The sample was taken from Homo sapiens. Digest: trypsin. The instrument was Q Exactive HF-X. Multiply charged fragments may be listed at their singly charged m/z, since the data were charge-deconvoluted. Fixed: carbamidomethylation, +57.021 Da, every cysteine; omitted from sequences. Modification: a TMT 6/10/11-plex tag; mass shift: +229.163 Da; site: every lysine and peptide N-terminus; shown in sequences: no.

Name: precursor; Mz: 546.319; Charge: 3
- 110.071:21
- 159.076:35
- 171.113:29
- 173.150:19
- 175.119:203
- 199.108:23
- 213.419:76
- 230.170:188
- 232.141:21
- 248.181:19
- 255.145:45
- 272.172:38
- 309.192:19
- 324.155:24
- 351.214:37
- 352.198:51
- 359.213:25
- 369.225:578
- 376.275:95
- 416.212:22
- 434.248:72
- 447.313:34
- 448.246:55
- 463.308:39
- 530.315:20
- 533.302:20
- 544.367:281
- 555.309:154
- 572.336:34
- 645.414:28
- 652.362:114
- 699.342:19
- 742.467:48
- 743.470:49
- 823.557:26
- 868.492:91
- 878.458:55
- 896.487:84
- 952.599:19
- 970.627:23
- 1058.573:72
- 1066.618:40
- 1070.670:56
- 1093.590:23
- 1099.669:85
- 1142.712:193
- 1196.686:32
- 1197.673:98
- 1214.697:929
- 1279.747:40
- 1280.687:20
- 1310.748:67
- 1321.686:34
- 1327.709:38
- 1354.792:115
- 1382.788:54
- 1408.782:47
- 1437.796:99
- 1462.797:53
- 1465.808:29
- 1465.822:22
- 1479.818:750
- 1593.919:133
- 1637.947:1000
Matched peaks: 376.275 y1, 447.313 y2, 544.367 y3, 645.414 y4, 742.467 y5, 359.213 b1, 572.336 b3, 448.246 b6(2+), 1093.590 b8, 555.309 b3-NH3, 652.362 b4-NH3, 878.458 b6-NH3, 230.170 whole tag
Sequence: EGRPPEPTPAK (confidence 90%)
Modifications: only the fixed ones
Monoisotopic mass: 1635.9350 Da
Source protein: Serine/arginine repetitive matrix protein 2 (SRRM2, Q9UQ35)
Residues: 2592-2602
Organism: Homo sapiens
Residues whose order the peaks leave open: G2-R3, P4-E6